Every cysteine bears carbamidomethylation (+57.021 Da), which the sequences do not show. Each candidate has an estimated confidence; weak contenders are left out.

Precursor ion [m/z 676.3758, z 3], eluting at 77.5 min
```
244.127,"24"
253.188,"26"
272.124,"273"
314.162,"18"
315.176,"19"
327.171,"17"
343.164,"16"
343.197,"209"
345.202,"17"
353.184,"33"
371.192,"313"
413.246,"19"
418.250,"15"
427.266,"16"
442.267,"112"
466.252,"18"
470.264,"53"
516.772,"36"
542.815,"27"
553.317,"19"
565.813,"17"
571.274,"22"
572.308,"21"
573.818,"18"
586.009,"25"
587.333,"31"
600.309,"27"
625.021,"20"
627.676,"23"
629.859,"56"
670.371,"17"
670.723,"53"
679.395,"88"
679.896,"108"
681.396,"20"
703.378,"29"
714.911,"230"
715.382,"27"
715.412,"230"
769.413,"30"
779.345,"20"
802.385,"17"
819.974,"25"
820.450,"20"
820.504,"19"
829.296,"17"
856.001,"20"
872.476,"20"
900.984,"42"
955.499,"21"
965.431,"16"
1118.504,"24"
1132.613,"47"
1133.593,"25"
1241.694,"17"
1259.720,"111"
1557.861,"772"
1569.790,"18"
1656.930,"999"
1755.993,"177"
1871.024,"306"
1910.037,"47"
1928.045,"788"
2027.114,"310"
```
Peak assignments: 244.127 is a3, 272.124 is b3, 343.197 is a4, 353.184 is b4-18, 371.192 is b4, 442.267 is a5, 466.252 is y7^2, 470.264 is b5, 516.772 is y8^2, 629.859 is y10^2, 670.371 is parent-18^3, 679.395 is y11^2, 679.896 is y11^2 13C, 703.378 is y5, 714.911 is y12^2, 715.412 is y12^2 13C, 769.413 is b8, 820.450 is y14-17^2, 1241.694 is y10-17, 1557.861 is y13, 1656.930 is y14, 1755.993 is y15, 1871.024 is y16, 1910.037 is y17-18, 1928.045 is y17, 2027.114 is parent
Shortlist:
* VGDVVEAVILTLDREDRK	high
Modified residues: none | Chemical formula: C87H151N25O30 | Error: -0.1 ppm | Bond coverage: 11 of 17 | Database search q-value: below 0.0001 | Species: Flavobacterium johnsoniae | Measured neutral mass: 2026.106 Da | Stretches of unproven order: L12-D13, R14-K18

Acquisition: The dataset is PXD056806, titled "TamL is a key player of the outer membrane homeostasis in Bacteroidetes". The sample was prepared from Flavobacterium johnsoniae. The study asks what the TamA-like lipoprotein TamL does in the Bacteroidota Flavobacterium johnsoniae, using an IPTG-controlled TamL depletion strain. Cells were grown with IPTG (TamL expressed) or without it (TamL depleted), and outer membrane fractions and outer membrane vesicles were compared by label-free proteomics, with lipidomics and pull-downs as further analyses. Sample details: medium: CYE medium. The sample was digested using trypsin. Data acquired on timsTOF Pro.